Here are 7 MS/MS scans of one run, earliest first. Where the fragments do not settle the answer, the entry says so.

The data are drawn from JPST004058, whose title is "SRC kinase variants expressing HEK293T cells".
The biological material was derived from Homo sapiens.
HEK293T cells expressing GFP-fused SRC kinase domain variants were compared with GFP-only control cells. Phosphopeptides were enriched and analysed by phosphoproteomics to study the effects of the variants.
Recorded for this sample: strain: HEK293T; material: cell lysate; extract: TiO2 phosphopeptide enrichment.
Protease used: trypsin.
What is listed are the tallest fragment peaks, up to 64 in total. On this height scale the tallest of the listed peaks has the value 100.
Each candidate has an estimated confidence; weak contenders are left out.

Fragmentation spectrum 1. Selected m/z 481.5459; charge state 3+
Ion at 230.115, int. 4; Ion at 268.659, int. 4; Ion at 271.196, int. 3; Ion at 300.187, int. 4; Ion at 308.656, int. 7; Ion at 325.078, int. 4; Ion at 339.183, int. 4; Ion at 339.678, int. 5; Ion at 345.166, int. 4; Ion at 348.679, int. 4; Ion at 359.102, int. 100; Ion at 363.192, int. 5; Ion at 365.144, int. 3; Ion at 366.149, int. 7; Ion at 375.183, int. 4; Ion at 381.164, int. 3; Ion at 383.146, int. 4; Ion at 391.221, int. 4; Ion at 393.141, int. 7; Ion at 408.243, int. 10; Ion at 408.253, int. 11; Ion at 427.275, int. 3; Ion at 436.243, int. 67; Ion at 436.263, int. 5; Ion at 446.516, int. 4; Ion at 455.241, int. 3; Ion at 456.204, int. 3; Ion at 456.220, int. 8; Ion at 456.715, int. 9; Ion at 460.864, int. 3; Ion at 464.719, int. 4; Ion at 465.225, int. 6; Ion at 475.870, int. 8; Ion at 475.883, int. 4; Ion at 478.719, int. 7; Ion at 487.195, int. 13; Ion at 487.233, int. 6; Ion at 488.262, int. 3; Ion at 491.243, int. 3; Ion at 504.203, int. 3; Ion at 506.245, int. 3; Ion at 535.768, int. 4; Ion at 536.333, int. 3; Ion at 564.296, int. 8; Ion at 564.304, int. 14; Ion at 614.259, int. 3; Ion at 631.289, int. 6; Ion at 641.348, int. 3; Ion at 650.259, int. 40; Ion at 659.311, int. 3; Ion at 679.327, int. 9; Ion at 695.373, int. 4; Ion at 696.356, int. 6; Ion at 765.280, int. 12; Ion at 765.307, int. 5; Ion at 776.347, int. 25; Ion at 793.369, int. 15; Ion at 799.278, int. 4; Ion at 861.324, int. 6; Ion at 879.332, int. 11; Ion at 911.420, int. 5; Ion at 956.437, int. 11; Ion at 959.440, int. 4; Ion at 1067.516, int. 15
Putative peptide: SPSSGSGGGGPKPY(ph)K
Match confidence: 0.30
Could also be: ERNLT(ph)EENTEK [0.05]
The evidence is split between these peptides.
Marked peaks for the first candidate: 475.870 is prec-NH3+++, 478.719 is b12++, 487.195 is y3, 956.437 is b12

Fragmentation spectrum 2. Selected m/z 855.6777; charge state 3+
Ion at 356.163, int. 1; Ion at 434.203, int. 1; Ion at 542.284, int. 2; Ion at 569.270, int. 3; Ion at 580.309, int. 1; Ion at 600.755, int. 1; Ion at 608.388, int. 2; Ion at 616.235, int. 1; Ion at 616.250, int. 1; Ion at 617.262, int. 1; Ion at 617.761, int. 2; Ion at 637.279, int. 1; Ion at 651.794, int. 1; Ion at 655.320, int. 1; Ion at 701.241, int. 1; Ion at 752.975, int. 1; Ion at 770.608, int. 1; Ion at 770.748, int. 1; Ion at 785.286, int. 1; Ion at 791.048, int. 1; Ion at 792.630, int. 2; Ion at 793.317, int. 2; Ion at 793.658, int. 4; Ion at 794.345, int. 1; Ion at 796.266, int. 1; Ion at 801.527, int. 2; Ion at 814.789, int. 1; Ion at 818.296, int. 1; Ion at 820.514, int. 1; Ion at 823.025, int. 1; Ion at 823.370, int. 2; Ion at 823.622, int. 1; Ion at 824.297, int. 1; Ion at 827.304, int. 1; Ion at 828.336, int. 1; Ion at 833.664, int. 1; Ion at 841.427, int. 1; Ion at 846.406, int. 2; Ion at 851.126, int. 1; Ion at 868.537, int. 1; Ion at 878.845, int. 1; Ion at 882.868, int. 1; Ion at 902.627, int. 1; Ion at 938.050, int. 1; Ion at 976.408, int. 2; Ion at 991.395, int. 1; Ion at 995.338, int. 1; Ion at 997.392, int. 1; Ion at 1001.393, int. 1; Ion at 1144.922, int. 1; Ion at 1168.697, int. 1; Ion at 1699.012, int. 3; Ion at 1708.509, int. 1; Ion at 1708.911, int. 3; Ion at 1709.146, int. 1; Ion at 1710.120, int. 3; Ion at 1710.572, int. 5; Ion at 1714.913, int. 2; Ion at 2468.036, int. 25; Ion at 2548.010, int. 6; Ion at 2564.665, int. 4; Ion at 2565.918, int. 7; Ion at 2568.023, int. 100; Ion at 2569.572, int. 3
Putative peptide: MGPSGGEGMEPERRDS(ph)QDGSSYR
Match confidence: 0.45
Could also be: MGPS(ph)GGEGMEPERRDSQDGSSYR [0.05]
Too few site-determining ions to place the modification firmly.
Marked peaks for the first candidate: 569.270 is y5, 616.235 is b7, 794.345 is y7-H2O, 823.025 is prec-H3PO4+++, 828.336 is b16-H3PO4++

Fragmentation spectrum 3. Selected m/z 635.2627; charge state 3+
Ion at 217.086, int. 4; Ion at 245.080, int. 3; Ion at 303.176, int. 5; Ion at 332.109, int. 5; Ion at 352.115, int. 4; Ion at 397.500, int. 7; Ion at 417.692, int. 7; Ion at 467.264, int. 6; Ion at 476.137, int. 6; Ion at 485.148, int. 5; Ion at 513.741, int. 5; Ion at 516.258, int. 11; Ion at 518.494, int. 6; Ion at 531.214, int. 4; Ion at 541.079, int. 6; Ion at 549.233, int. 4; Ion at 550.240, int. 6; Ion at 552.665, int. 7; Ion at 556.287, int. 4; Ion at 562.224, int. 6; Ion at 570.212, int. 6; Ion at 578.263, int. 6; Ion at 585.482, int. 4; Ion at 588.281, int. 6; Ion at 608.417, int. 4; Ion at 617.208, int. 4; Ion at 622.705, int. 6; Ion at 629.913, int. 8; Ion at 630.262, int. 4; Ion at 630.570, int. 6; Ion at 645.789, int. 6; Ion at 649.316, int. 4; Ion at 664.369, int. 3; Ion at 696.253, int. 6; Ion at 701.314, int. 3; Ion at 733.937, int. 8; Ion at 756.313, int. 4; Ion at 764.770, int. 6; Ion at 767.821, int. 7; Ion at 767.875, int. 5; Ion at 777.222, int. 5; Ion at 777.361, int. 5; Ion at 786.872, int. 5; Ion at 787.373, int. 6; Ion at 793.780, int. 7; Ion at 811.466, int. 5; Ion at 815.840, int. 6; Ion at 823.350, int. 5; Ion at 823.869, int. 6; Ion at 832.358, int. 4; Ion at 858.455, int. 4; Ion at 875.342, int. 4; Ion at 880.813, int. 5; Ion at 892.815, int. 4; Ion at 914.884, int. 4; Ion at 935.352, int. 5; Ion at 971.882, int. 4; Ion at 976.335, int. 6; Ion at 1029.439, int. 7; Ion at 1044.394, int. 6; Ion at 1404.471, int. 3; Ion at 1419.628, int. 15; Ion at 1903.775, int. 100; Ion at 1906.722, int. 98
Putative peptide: (pyro)-QEEDEDY(ph)REFPQKK
Match confidence: 0.90
Could also be: -
PTMs: cyclisation to pyroglutamate on the N-terminus and phosphorylation on Y7 | Protein match: Zinc finger protein 512 (ZNF512, Q96ME7)
Marked peaks: 352.115 is b3-H2O, 485.148 is b4, 588.281 is y8++, 645.789 is y9++, 701.314 is y10-H2O++, 767.821 is y11++, 823.350 is y12-H2O++, 832.358 is y12++, 1404.471 is b10, 1419.628 is y10, 1903.775 is prec

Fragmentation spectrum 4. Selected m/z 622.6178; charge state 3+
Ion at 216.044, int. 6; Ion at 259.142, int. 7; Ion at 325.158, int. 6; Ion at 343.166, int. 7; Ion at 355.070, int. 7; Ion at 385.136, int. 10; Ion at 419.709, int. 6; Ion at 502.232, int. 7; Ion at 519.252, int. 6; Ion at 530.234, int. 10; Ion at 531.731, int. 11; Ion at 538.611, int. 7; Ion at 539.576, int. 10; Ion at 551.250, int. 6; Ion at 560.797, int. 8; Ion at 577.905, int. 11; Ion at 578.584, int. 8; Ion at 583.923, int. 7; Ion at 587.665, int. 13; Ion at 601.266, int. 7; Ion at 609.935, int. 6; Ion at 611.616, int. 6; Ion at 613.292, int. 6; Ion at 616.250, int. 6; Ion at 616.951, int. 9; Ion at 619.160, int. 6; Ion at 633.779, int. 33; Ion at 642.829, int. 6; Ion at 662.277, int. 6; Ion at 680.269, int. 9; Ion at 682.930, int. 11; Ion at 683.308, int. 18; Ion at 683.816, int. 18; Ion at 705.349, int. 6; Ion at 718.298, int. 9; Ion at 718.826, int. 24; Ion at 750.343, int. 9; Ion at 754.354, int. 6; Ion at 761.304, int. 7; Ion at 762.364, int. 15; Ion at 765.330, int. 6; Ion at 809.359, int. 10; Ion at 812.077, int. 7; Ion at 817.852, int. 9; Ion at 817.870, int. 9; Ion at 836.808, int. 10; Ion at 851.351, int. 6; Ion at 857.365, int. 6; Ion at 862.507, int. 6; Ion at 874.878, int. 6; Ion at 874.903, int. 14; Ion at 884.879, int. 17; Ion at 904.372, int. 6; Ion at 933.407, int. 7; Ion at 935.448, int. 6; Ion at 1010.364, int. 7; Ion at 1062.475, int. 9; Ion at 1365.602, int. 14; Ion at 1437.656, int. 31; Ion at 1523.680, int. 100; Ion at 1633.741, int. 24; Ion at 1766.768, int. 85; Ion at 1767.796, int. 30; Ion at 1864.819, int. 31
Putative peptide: VDQSAVGFEY(ph)QGKTEK
Match confidence: 0.90
Could also be: -
PTMs: phosphorylation on Y10 | Protein match: Src substrate cortactin (CTTN, Q14247)
Marked peaks: 216.044 is Y(ph) immonium, 343.166 is b3, 531.731 is y8++, 551.250 is y14+++, 633.779 is y10++, 683.308 is y11++, 683.816 is y11++ isotope, 718.826 is y12++, 817.852 is y14-NH3++, 851.351 is b15-H2O++, 874.878 is y15-H2O++, 933.407 is y7, 1365.602 is y11, 1523.680 is y13, 1633.741 is y14-H2O, 1766.768 is y15

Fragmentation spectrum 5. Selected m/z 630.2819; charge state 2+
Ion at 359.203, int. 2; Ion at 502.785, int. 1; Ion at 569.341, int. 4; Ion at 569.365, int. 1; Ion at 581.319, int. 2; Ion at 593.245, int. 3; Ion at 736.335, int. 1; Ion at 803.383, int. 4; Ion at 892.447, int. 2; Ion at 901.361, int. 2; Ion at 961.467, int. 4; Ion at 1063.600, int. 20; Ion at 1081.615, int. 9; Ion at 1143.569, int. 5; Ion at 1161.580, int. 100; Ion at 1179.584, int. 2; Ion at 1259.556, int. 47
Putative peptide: SLS(ph)RS(ph)PLPSR
Match confidence: 0.60
Could also be: S(ph)LSRS(ph)PLPSR [0.30]
Too few site-determining ions to place the modification firmly.
Protein match: Cyclin-dependent kinase 12 (CDK12, Q9NYV4)
Marked peaks for the first candidate: 359.203 is y3, 569.341 is y5, 593.245 is b5-H3PO4, 736.335 is y6, 803.383 is b7-H3PO4, 892.447 is y7, 901.361 is b7, 961.467 is y8-H3PO4, 1259.556 is prec

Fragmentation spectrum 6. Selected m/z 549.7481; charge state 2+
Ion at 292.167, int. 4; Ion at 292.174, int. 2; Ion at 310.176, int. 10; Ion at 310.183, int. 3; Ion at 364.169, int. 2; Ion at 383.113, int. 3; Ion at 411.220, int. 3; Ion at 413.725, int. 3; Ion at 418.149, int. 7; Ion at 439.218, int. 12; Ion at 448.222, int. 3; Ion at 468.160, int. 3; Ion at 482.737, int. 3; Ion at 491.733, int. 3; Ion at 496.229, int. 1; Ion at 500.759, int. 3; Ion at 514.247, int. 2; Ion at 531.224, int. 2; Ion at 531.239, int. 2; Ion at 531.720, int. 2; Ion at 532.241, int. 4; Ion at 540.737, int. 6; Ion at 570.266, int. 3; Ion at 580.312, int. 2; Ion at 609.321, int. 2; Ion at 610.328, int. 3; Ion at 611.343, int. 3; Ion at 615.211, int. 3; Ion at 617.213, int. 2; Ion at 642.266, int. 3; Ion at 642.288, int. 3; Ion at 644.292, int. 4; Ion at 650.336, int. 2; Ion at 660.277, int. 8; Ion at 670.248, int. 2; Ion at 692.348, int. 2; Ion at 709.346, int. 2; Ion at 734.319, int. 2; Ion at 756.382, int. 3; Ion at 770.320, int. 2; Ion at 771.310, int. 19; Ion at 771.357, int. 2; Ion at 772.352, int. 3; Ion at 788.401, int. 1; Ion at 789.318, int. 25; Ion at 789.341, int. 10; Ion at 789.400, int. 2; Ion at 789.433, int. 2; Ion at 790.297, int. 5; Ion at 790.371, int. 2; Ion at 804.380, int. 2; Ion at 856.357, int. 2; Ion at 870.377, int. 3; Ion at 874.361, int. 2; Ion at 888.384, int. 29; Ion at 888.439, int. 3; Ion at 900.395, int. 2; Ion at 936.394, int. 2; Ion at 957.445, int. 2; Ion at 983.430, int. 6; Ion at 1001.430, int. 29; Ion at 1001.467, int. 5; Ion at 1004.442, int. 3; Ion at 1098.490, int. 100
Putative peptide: LELS(ph)HEYK
Match confidence: 0.90
Could also be: -
PTMs: phosphorylation on S4 | Protein match: Chromodomain-helicase-DNA-binding protein 8 (CHD8, Q9HCK8)
Marked peaks: 292.167 is y2-H2O, 310.176 is y2, 418.149 is int. LS(ph)H, 439.218 is y3, 500.759 is prec-H3PO4++, 540.737 is prec-H2O++, 642.266 is b5-H2O, 660.277 is b5, 771.310 is b6-H2O, 789.318 is b6, 856.357 is y6, 1098.490 is prec

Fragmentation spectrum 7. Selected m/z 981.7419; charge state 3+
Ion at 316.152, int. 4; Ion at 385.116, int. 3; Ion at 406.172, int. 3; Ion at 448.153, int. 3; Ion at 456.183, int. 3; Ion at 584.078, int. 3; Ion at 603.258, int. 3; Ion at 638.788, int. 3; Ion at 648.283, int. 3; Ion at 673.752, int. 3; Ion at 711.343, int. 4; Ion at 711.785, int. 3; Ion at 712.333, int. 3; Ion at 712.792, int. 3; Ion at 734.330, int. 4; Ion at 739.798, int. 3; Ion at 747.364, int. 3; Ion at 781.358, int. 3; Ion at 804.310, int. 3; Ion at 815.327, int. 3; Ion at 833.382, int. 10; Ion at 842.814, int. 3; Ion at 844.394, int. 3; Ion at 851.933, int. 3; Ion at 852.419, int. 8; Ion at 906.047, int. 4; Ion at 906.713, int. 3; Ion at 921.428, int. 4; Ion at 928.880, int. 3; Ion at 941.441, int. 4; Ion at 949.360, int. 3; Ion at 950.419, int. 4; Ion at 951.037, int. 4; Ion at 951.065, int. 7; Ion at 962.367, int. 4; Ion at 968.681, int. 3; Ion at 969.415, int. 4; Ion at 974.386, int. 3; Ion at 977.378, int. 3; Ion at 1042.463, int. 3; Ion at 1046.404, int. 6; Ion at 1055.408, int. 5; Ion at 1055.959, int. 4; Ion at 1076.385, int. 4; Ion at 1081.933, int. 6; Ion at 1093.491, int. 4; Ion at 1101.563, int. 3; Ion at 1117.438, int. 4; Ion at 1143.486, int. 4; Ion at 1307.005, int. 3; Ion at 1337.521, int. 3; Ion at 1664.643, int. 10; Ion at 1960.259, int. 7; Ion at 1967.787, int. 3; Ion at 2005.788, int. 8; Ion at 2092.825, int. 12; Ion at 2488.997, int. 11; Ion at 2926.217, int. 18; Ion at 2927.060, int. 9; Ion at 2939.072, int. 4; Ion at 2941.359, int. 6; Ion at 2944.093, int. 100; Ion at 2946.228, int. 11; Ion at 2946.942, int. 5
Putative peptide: EVPEPGTAASGPGEGEGSEY(ph)GASGEDALSR
Match confidence: 0.85
Could also be: -
PTMs: phosphorylation on Y20 | Protein match: Activating molecule in BECN1-regulated autophagy protein 1 (AMBRA1, Q9C0C7)
Marked peaks: 739.798 is y14++, 747.364 is y7, 781.358 is b8, 804.310 is y15++, 852.419 is b9, 921.428 is b10-H2O, 974.386 is y19++, 1046.404 is y21++, 1081.933 is y22++, 1117.438 is y23++, 1664.643 is y16, 2488.997 is y26